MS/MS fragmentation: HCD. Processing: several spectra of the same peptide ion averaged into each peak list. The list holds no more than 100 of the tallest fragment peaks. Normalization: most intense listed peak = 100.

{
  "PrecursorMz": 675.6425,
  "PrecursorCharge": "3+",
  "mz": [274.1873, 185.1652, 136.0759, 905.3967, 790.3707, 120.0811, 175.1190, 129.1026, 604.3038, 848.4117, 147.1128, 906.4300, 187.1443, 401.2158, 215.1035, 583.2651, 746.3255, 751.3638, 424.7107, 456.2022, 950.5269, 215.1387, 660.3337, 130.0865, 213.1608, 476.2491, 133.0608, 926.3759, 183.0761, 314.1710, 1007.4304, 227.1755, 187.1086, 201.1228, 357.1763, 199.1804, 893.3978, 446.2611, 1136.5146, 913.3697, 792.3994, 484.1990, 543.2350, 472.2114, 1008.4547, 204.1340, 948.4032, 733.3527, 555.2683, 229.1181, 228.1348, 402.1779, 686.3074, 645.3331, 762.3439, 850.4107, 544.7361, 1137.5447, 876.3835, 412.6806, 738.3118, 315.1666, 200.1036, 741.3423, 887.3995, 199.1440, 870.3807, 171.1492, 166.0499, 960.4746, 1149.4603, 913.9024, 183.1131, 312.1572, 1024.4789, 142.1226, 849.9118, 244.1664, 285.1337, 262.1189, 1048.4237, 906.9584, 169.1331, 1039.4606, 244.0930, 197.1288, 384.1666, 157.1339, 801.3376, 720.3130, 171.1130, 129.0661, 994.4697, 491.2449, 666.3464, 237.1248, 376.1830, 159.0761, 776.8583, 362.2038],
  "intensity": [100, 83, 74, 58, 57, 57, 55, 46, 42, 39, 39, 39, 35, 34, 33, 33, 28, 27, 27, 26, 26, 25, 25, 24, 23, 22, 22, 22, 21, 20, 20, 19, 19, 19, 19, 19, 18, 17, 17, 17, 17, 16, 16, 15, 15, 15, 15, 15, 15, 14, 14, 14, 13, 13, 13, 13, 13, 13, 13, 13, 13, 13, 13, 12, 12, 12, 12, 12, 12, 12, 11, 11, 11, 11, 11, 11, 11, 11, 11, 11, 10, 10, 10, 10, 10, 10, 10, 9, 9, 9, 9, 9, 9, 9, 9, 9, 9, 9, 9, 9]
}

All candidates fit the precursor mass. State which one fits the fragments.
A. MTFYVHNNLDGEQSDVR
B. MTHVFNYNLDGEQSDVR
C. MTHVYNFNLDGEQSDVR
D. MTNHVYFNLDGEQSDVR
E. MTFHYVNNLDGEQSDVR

The answer is D.

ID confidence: 0.99
Peak assignments:
| m/z | ion |
|---|---|
| 120.0811 | immonium F |
| 136.0759 | immonium Y |
| 175.1190 | y1 |
| 274.1873 | y2 |
| 456.2022 | a4 |
| 476.2491 | y4 |
| 484.1990 | b4 |
| 555.2683 | a5 |
| 583.2651 | b5 |
| 604.3038 | y5 |
| 733.3527 | y6 |
| 746.3255 | b6 |
| 790.3707 | y7 |
| 876.3835 | b15^2 |
| 887.3995 | y8-H2O |
| 893.3978 | b7 |
| 905.3967 | y8 |
| 1007.4304 | b8 |